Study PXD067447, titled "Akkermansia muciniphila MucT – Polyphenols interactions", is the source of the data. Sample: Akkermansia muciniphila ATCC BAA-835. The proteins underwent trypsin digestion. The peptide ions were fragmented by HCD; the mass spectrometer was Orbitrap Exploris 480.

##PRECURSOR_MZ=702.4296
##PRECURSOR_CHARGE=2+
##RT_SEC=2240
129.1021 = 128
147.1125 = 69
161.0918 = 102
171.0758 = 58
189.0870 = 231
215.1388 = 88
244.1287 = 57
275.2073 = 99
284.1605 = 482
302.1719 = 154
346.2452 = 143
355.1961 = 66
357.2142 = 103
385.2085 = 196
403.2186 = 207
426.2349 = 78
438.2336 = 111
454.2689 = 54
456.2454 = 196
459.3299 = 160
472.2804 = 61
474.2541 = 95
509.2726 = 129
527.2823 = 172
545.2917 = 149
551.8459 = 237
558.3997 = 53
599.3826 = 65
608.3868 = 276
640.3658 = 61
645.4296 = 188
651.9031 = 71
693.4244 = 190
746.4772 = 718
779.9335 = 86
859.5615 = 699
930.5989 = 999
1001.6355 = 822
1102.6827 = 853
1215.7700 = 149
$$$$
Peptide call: TSLTAAITSVLAKK
ID confidence: 99%
Monoisotopic mass: 1402.8395 Da | Cleavages seen: 13 of 13 | Species: Akkermansia muciniphila
Assigned peaks: 129.1021 -> y(1)-H2O+ | 147.1125 -> y(1)+ | 161.0918 -> a(2)+ | 171.0758 -> b(2)-H2O+ | 189.0870 -> b(2)+ | 215.1388 -> internal LT | 244.1287 -> internal TAA | 275.2073 -> y(2)+ | 284.1605 -> b(3)-H2O+ | 302.1719 -> b(3)+ | 346.2452 -> y(3)+ | 357.2142 -> internal LTAA | 385.2085 -> b(4)-H2O+ | 403.2186 -> b(4)+ | 456.2454 -> b(5)-H2O+ | 459.3299 -> y(4)+ | 474.2541 -> b(5)+ | 527.2823 -> b(6)-H2O+ | 545.2917 -> b(6)+ | 551.8459 -> y(11)++ | 558.3997 -> y(5)+ | 599.3826 -> y(12)-H2O++ | 608.3868 -> y(12)++ | 640.3658 -> b(7)-H2O+ | 645.4296 -> y(6)+ | 651.9031 -> y(13)++ | 693.4244 -> prec-H2O++ | 746.4772 -> y(7)+ | 859.5615 -> y(8)+ | 930.5989 -> y(9)+ | 1001.6355 -> y(10)+ | 1102.6827 -> y(11)+ | 1215.7700 -> y(12)+